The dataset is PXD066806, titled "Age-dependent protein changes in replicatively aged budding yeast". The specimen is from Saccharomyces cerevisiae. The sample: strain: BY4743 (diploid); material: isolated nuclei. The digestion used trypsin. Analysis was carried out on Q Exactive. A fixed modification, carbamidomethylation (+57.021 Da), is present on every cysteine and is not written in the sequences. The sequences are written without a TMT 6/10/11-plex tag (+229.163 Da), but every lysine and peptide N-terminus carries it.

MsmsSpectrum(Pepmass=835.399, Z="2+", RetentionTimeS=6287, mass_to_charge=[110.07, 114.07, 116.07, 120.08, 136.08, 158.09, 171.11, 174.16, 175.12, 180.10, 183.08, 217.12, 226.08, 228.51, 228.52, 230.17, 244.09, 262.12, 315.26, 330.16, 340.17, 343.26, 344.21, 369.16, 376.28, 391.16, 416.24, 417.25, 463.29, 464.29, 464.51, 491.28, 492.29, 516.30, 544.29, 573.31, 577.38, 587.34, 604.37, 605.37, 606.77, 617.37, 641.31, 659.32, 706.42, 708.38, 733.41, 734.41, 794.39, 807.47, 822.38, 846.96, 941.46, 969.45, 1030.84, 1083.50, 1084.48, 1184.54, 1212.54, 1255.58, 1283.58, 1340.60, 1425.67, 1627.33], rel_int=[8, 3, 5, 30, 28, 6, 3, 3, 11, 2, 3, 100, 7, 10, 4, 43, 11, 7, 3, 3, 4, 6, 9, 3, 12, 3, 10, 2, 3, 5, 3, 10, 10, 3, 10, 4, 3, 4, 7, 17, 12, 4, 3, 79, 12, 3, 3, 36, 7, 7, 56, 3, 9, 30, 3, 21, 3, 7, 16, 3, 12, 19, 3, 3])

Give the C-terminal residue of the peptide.
Threonine [T].

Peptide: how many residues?
The peptide is 13 residues long.

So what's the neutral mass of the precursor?
Computed: 1668.783 Da. Method: (m/z − 1.00728) × 2.

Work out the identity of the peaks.
y2 = 217.12, b2 = 416.24, b3 = 544.29, b4 = 659.32, b5 = 822.38, b6 = 969.45, b7 = 1083.50, b8 = 1212.54, b9 = 1283.58, b10 = 1340.60, b4-H2O = 641.31, a3 = 516.30, a5 = 794.39, a6 = 941.46, a8 = 1184.54, a9 = 1255.58, internal GI = 171.11, internal QD = 244.09, internal FN = 262.12, internal FNE = 391.16, immonium F = 120.08, immonium Y = 136.08, intact tag = 230.17

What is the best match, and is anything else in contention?
1. GEQDYFNEAGIPT - 99%